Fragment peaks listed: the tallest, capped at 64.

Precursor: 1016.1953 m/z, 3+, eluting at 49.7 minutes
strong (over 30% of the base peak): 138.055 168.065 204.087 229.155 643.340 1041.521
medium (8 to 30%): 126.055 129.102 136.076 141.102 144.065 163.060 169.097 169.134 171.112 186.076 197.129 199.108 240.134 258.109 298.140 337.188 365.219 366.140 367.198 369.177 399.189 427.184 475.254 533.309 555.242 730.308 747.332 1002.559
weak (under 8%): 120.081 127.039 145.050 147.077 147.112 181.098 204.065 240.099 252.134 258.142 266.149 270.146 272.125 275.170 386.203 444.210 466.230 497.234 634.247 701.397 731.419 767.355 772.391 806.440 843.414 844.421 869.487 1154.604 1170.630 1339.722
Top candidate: AVTPTPAPAPVPAPAPAEEQLPTAEPAAEQK (prob. 0.90)
Modified residues: none; Molecular formula: C136H216N34O45; Monoisotopic mass: 3045.5659 Da; Error: -0.6 ppm; Intensity explained: 20%; From protein: RNA polymerase II degradation factor 1 (ALT_1622, A0AAN6BLA7); Observed mass: 3045.564 Da
What each peak is:
- 1041.521: y10
- 643.340: y6
- 129.102: y1-H2O
- 1002.559: b11
- 475.254: y4
- 171.112: b2
- 806.440: b9
- 386.203: y3-H2O
- 275.170: y2
- 844.421: y8 M+1
- 843.414: y8
- 147.112: y1
- 258.142: y2-NH3
- 1154.604: y11

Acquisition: Trypsin shaving of the conidial surface of four Aspergillus species (A. fumigatus, A. fischeri, A. oerlinghausenensis, A. lentulus) in resting and swollen (4 h germinated) conidia. The aim is to find surface proteins unique to A. fumigatus. Three biological replicates per species. Conditions of this sample: material: conidial surface peptides (trypsin shaving); medium: potato dextrose agar. The digestion used trypsin. Acquisition instrument: Q Exactive HF.